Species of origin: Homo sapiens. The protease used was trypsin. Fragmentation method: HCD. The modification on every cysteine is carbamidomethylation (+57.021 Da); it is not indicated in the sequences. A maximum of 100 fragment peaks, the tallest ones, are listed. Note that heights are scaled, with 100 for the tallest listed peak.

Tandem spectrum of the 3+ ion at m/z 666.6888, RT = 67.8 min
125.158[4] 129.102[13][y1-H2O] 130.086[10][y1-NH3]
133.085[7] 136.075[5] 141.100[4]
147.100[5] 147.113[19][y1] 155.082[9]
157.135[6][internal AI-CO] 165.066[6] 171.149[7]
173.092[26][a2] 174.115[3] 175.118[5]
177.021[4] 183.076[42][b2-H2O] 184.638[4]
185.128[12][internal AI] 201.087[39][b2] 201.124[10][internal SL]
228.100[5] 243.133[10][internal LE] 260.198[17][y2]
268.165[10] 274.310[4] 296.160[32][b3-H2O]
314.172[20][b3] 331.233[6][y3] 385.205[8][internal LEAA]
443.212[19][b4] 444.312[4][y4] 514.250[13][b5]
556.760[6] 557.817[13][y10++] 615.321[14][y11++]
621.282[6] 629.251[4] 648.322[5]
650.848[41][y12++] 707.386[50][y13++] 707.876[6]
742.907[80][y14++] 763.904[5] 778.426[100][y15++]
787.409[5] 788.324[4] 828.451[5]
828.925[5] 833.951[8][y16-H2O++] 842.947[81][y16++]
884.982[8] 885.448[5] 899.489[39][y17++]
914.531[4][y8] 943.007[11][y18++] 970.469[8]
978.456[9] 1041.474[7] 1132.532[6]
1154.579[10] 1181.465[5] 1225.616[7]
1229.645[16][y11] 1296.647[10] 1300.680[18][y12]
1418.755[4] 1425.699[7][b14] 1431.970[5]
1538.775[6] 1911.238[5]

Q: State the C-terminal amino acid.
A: The residue is lysine (K).

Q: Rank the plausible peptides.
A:
  (ac)-ASLEAAIADAEQRGELAIK | firm, 99%

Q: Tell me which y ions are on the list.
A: y1, y2, y3, y4, y8, y10, y11, y12, y13, y14, y15, y16, y17 and y18.

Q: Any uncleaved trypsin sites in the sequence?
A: 1, located after R13.

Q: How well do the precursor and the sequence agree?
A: From the calculated m/z, 666.6883, an error of +0.8 ppm follows.